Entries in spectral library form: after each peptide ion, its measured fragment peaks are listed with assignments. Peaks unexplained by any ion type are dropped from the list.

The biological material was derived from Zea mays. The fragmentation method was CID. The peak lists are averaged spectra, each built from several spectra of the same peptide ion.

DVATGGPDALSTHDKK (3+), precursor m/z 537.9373
187.104; 176 [a2+]
275.204; 120 [y2+]
527.285; 103 [y4+]
556.282; 389 [y10++]
584.792; 335 [y11++]
604.301; 88 [y12-H2O++]
613.303; 1000 [y12++]
628.331; 161 [y5+]
654.821; 209 [y13-H2O++]
663.826; 870 [y13++]
690.339; 377 [y14-H2O++]
715.362; 480 [y6+]
828.445; 305 [y7+]
899.481; 211 [y8+]
1014.509; 102 [y9+]
1111.557; 100 [y10+]
Certainty: 99%

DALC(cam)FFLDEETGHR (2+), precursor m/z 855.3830
272.156; 146 [a3+]
300.150; 220 [b3+]
369.192; 131 [y3+]
421.183; 138 [LC(cam)F internal]
470.241; 169 [y4+]
599.278; 204 [y5+]
607.249; 385 [b5+]
705.804; 458 [y11++]
706.303; 779 [y11++ M+1]
726.314; 274 [a6+]
728.326; 526 [y6+]
729.320; 139 [y6+ M+1]
754.323; 163 [b6+]
755.316; 125 [b6+ M+1]
762.340; 330 [y12++]
825.337; 125 [y7-H2O+]
843.346; 1000 [y7+]
846.869; 269 [prec-NH3++]
956.435; 581 [y8+]
1103.496; 388 [y9+]
1250.566; 495 [y10+]
Certainty: 99%